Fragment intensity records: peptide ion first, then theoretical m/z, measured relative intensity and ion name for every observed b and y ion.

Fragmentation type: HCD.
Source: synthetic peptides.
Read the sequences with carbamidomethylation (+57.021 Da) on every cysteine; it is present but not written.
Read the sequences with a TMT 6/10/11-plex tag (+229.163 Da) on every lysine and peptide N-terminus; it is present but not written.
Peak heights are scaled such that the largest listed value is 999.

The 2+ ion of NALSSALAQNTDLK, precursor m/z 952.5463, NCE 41
344.213	909	b1
376.276	639	y1
415.250	999	b2
489.360	759	y2
528.334	549	b3
604.387	140	y3
615.366	390	b4
702.398	450	b5
705.434	110	y4
745.425	160	y12++
773.435	490	b6
819.477	100	y5
886.520	260	b7
947.536	40	y6
957.557	120	b8
1018.573	70	y7
1085.615	30	b9
1131.657	40	y8
1199.658	10	b10
1202.694	20	y9
1289.726	20	y10
1376.758	20	y11
1415.733	20	b12

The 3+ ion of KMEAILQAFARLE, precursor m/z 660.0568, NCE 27
148.060	100	y1
261.145	90	y2
294.218	150	b1++
359.738	80	b2++
417.246	100	y3
424.259	509	b3++
459.778	500	b4++
488.283	120	y4
516.320	809	b5++
572.862	999	b6++
635.351	290	y5
636.891	889	b7++
672.410	689	b8++
706.388	320	y6
745.944	230	b9++
781.462	120	b10++
834.447	390	y7
947.531	240	y8
1131.652	180	y10

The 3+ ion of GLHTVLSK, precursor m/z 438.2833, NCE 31
269.171	519	b3++
287.192	30	b1
288.700	10	y3++
319.695	669	b4++
369.229	100	b5++
376.276	210	y1
400.276	330	b2
425.771	30	b6++
463.308	829	y2
537.335	250	b3
576.392	999	y3
638.382	70	b4
675.460	220	y4
737.451	20	b5
776.508	50	y5

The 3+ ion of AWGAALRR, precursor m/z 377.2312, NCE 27
175.119	470	y1
222.656	50	y3++
258.174	100	y4++
293.693	50	y5++
301.207	100	b1
322.204	60	y6++
331.220	70	y2
415.243	320	y7++
444.304	80	y3
478.287	370	b7++
487.287	999	b2
515.341	50	y4
544.308	500	b3
586.378	10	y5
615.345	250	b4
643.400	20	y6
686.382	110	b5
799.466	30	b6

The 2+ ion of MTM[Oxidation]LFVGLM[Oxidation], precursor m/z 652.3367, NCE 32
166.053	999	y1
279.137	210	y2
336.159	190	y3
361.211	50	b1
435.227	220	y4
462.258	40	b2
582.296	10	y5
609.294	270	b3
695.380	20	y6
722.378	639	b4
869.446	739	b5
968.515	420	b6
1025.536	679	b7
1138.620	150	b8

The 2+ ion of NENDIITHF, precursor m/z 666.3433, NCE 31
303.145	539	y2
344.213	30	b1
404.193	220	y3
473.256	60	b2
517.277	40	y4
583.804	90	b8++
587.299	40	b3
630.361	50	y5
702.326	999	b4
815.410	749	b5
928.494	490	b6
1029.541	400	b7